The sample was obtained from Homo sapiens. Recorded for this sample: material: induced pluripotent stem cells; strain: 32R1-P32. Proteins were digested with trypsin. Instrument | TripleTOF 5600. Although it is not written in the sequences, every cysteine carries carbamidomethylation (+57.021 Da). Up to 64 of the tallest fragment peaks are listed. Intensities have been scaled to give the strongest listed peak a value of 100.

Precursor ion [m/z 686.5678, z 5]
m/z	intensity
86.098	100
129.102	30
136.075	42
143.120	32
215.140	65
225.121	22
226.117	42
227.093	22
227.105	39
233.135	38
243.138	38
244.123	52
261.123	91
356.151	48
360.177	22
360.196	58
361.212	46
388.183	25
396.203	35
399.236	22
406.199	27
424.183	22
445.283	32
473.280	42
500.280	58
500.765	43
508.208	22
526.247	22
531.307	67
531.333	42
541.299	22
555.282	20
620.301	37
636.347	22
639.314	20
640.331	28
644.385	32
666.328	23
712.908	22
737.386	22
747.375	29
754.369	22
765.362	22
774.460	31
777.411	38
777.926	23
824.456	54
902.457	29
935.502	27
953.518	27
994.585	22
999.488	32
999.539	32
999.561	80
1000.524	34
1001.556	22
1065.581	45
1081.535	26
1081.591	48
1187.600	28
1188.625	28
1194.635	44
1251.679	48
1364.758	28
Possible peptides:
#1 EIYPYVIQELRPTLNELGISTPEELGLDKV (prob. 0.60)
#2 another sequence or form (prob. 0.40)
Fragment annotation: 361.212 y_3; 531.307 y_5; 644.385 y_6; 999.539 y_9; 500.280 y_9++; 1187.600 y_11; 243.138 b_2; 406.199 b_3; 225.121 b_2-H2O; 388.183 b_3-H2O; 747.375 b_6-H2O; 215.140 a_2; 399.236 internal ELR; 473.280 internal PYVI; 555.282 internal PTLNE; 86.098 immonium L/I; 136.075 immonium Y